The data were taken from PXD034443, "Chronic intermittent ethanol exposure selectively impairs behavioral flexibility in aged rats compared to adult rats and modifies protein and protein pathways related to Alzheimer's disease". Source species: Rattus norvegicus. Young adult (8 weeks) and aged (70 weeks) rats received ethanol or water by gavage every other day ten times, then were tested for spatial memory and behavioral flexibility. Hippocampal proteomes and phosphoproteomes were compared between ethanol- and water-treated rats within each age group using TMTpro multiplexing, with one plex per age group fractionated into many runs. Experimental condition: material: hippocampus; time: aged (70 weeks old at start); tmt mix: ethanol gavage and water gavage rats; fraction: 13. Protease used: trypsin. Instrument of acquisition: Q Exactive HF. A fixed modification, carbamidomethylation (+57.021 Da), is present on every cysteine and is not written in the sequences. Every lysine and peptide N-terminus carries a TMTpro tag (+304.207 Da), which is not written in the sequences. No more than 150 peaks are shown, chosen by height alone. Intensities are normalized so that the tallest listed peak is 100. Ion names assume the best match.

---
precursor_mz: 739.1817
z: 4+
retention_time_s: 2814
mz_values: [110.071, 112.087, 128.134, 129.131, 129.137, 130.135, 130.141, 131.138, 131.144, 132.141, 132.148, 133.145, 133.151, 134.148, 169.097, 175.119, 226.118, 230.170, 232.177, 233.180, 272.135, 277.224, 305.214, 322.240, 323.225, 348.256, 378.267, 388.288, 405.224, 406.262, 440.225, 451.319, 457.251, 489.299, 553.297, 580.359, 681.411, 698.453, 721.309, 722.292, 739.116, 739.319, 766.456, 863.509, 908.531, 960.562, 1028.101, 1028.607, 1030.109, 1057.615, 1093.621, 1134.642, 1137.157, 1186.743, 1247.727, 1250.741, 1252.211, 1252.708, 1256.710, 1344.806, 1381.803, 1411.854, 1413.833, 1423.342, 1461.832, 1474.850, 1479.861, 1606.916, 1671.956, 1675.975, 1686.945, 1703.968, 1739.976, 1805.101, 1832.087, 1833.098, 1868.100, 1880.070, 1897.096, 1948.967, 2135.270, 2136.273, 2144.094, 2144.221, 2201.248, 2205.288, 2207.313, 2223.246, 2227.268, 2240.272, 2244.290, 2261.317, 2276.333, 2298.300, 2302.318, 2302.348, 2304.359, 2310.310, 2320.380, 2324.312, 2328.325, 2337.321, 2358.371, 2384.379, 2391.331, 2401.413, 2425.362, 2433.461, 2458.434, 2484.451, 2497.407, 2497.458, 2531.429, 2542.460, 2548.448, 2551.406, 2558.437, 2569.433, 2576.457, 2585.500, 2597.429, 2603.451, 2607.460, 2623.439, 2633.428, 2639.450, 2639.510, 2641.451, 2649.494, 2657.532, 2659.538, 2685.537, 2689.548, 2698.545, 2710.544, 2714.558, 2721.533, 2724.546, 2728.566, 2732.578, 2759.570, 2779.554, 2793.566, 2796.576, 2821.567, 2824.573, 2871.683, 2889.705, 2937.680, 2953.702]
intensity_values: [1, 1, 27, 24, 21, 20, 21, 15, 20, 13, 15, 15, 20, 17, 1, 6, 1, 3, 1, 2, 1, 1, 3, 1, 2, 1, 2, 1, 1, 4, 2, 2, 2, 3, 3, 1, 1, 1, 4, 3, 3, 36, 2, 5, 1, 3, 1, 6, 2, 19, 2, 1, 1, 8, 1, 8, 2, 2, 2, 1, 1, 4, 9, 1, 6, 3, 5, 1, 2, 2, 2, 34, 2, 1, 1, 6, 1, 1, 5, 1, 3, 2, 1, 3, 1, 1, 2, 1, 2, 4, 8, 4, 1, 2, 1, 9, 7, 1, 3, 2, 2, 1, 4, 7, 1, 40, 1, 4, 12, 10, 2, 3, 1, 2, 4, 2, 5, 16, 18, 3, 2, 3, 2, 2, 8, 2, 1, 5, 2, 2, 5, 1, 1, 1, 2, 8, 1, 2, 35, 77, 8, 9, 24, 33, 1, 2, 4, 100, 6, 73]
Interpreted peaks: p 2953.702, y20 2401.413, y16 1703.968, tag reporter 128.134, tag reporter 129.131, tag reporter 130.141, tag reporter 129.137, tag reporter 133.151, tag reporter 130.135, tag reporter 131.144, y10 1057.615, tag reporter 134.148, tag reporter 132.148, tag reporter 133.145, tag reporter 131.138, tag reporter 132.141, y21-CH4SO 2484.451, b6 1250.741, b6-CH4SO 1186.743, b17 2384.379, y19 2304.359, b12-CH4SO 1833.098, y1 175.119, y14-NH3 1461.832, b12 1897.096, y8 863.509, b8-CH4SO 1411.854, b18-CH4SO 2433.461, b1 406.262, y21 2548.448, y9 960.562, b18 2497.458, b2 553.297, b17-CH4SO 2320.380, b2-CH4SO 489.299, tag ion 305.214, y7 766.456, y16-NH3 1686.945, y4-NH3 440.225, y18 2207.313, y4 457.251, a1 378.267, int(PPAK) 698.453, y13 1381.803, y15 1606.916, y2-NH3 272.135, b16-NH3++ 1134.642, y21-NH3 2531.429, b12-NH3 1880.070, imm R-NH3 112.087
Best candidate: TM[Oxidation]PPAKPQPPARPPPPVLPANR
Probability: 0.99
Elemental formula: C122[13C]14H223N33[15N]4O33S
Monoisotopic mass: 2952.6981 Da
Error: -0.1 ppm
Bond coverage: 14 of 21
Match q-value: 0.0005
Protein match: Programmed cell death 6-interacting protein (Pdcd6ip, Q9QZA2)
Species: Rattus norvegicus
Observed mass: 2952.698 Da